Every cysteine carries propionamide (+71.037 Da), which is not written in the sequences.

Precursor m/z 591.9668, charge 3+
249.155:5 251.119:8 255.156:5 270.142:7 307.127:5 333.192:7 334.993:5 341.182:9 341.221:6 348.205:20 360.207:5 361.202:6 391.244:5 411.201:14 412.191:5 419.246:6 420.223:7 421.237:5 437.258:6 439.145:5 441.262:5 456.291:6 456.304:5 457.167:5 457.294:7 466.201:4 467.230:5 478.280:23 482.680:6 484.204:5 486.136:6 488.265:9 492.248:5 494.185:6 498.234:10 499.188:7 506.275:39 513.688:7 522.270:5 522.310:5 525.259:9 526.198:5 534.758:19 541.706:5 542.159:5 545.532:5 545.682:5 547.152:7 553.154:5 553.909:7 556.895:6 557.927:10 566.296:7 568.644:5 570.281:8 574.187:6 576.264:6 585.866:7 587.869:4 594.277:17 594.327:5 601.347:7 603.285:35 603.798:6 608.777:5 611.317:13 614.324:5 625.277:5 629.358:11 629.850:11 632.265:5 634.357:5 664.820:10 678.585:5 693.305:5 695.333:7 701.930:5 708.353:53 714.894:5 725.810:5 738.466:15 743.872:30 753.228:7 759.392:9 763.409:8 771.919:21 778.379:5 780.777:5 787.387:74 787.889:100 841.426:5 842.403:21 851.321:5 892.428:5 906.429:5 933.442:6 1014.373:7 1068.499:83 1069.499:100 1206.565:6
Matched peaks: y3 +VYR 437.26; y4 +E 566.30; y5 +E 695.33; y6 +F 842.40; y8 +PE 1068.50; y8 2+ 534.76; y9 2+ +H 603.29; y11 2+ +PL 708.35; y12 2+ +A 743.87; y13 2+ +S 787.39; y13 3+ 525.26; y3-NH3 420.22; y9-H2O 2+ 594.28; y13-H2O 2+ 778.38; b3-H2O 270.14; b4-H2O 341.18; PLH internal 348.21; y13 2+ 13C 787.89; y8 13C 1069.50
Assignment: SLSAPLHPEFEEVYR (near certain, 99%)
Modified residues: none
Molecular formula: C81H120N20O25
Error: +2.9 ppm
Bond coverage: 9 of 14
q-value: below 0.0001
Protein's organism: Homo sapiens

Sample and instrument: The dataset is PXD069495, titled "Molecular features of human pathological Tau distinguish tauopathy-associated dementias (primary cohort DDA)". The sample was prepared from Homo sapiens. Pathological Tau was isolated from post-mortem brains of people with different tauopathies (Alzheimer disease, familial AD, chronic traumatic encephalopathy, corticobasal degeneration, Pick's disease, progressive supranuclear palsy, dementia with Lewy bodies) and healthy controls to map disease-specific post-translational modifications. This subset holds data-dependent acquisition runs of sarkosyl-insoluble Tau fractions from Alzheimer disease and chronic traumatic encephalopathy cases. Conditions of this sample: material: cerebral cortex; clinical group: chronic traumatic encephalopathy; extract: sarkosyl-insoluble fraction. Protease: trypsin. Source instrument: timsTOF Pro.